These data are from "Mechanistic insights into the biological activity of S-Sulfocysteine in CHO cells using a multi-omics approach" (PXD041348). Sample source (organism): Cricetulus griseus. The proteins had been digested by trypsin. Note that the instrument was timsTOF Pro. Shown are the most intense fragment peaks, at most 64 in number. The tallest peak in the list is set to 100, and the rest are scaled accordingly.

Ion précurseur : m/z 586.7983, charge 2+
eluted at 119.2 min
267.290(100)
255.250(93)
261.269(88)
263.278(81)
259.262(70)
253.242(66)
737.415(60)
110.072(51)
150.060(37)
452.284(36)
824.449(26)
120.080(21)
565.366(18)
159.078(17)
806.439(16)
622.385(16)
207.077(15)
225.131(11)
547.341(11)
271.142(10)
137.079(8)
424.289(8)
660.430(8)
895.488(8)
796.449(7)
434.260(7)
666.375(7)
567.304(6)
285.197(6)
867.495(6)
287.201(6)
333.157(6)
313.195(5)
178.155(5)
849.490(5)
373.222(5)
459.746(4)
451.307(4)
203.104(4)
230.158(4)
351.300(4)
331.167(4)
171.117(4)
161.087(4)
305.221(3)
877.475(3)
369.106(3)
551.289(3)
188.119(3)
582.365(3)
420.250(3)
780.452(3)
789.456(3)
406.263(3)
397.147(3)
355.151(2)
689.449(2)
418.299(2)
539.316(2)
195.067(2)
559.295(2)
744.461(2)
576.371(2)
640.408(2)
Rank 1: [TMTpro]-FLGDSAAGM, 99%
Calculated monoisotopic mass: 1171.5868 Da
Precursor error: -4.0 ppm
Intensity explained: 27%
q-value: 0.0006
Observed mass: 1171.582 Da
Stretches of unproven order: none
Assigned peaks:
F immonium	120.080
y1	150.060
y2	207.077
a1	424.289
b1	452.284
b2	565.366
b3	622.385
b4	737.415
a5	796.449
b5-H2O	806.439
b5	824.449
a6	867.495
b6-H2O	877.475
b6	895.488